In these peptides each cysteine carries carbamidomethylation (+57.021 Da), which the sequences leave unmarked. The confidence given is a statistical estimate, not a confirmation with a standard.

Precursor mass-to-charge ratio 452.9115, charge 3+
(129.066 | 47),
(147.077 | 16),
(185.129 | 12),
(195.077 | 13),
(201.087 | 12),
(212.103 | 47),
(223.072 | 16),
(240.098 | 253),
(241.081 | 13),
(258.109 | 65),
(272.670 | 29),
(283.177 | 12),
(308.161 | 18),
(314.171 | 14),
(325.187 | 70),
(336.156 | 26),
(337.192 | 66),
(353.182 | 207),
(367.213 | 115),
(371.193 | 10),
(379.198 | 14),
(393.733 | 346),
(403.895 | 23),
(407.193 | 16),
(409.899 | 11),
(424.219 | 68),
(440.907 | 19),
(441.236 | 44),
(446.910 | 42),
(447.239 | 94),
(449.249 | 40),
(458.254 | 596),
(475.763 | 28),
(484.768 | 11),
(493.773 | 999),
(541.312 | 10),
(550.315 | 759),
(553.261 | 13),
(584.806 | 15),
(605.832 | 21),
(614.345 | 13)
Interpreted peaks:
internal-LA: 185.129
internal-AE: 201.087
b2-H2O: 240.098
b2-NH3: 241.081
b2: 258.109
y5 2+: 272.670
internal-LAE: 314.171
y6 2+: 337.192
b3-H2O: 353.182
y10 3+: 367.213
b3: 371.193
y7 2+: 393.733
y11 3+: 409.899
b4-H2O: 424.219
prec-H2O 3+: 446.910
prec-NH3 3+: 447.239
y8-H2O 2+: 449.249
y8 2+: 458.254
y9-H2O 2+: 484.768
y9 2+: 493.773
y10-H2O 2+: 541.312
y10 2+: 550.315
b5-H2O: 553.261
y11-NH3 2+: 605.832
y11 2+: 614.345
Matches:
- EQLAELEAARAR, probability 0.99
Modified residues: none | Calculated mass: 1355.7157 Da | Mass error: -2.2 ppm | Matched intensity: 90%

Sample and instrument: Recorded for this sample: run type: standard. Frag. method: HCD. These are synthetic peptides, not a digest.